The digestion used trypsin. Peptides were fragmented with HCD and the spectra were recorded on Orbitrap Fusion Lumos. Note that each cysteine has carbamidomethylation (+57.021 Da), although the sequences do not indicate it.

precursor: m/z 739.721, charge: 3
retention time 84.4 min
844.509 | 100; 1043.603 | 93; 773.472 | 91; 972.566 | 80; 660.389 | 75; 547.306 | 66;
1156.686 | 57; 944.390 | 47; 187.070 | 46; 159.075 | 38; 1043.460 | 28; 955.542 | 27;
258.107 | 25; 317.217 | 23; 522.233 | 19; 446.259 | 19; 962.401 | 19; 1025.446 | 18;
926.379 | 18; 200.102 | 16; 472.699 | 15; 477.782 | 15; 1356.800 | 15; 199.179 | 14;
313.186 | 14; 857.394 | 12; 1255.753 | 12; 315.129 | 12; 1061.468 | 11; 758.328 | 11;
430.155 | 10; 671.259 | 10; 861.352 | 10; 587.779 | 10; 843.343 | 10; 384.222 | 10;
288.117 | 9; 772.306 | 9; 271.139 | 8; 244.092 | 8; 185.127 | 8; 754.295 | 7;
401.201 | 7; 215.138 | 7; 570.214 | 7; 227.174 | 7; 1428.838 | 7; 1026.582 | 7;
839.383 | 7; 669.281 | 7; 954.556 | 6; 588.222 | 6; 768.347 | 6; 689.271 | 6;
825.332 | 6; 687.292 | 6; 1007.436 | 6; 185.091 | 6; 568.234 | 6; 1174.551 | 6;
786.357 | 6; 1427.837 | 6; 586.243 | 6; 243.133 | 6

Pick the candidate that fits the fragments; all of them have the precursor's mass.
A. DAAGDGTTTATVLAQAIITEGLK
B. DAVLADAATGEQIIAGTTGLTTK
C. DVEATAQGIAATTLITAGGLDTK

DAAGDGTTTATVLAQAIITEGLK, choice A.

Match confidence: 99%
Annotated peaks: 159.08 a(2); 185.13 LA internal; 187.07 b(2); 199.18 II-CO internal; 200.10 AQ internal; 215.14 IT internal; 227.17 II internal; 244.09 AGD internal; 258.11 b(3); 271.14 AQA internal; 288.12 TEG internal; 313.19 LAQ internal; 315.13 b(4); 317.22 y(3); 384.22 LAQA internal; 401.20 ITEG internal; 430.16 b(5); 446.26 y(4); 477.78 y(9)-H2O(2+); 547.31 y(5); 570.21 b(7)-H2O; 588.22 b(7); 660.39 y(6); 671.26 b(8)-H2O; 689.27 b(8); 772.31 b(9)-H2O; 773.47 y(7); 843.34 b(10)-H2O; 844.51 y(8); 861.35 b(10); 944.39 b(11)-H2O; 954.56 y(9)-H2O; 955.54 y(9)-NH3; 962.40 b(11); 972.57 y(9); 1026.58 y(10)-NH3; 1043.46 b(12)-H2O; 1043.60 y(10); 1061.47 b(12); 1156.69 y(11); 1174.55 b(13); 1255.75 y(12); 1356.80 y(13); 1427.84 y(14); 1428.84 y(14) isotope